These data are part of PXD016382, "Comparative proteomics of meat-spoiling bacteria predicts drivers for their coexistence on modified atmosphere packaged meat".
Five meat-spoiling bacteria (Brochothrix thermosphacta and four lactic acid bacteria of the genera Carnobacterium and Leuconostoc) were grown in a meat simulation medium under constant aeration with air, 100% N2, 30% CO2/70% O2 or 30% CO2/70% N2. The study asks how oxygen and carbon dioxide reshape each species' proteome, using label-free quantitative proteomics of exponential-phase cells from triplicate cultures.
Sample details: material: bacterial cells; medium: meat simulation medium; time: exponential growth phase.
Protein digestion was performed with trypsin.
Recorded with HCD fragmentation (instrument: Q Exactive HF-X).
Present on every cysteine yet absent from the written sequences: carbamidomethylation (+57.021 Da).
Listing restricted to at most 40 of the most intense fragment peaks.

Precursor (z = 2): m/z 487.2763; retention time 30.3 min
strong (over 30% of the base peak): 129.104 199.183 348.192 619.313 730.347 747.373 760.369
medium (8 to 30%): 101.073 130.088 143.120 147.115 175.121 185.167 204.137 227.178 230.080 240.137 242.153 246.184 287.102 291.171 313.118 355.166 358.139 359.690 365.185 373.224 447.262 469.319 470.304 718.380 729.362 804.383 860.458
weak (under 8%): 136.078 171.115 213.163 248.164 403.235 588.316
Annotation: y1 = 147.115, y2 = 204.137, y3 = 291.171, y4 = 348.192, y5 = 447.262, y7 = 619.313, y8 = 747.373, y9 = 860.458, b2 = 227.178, y1-H2O = 129.104, y1-NH3 = 130.088, y8-H2O = 729.362, y8-NH3 = 730.347, y8-H2O 2+ = 365.185, a2 = 199.183, int LQ = 242.153, imm. Q = 101.073
Possible sequences:
1. LLQGDVGSGK (99%)
Elemental formula: C41H72N12O15
Calculated mass: 972.5240 Da
Error: +14.4 ppm
Explained intensity: 61%
Residues the ladder does not order: G4-D5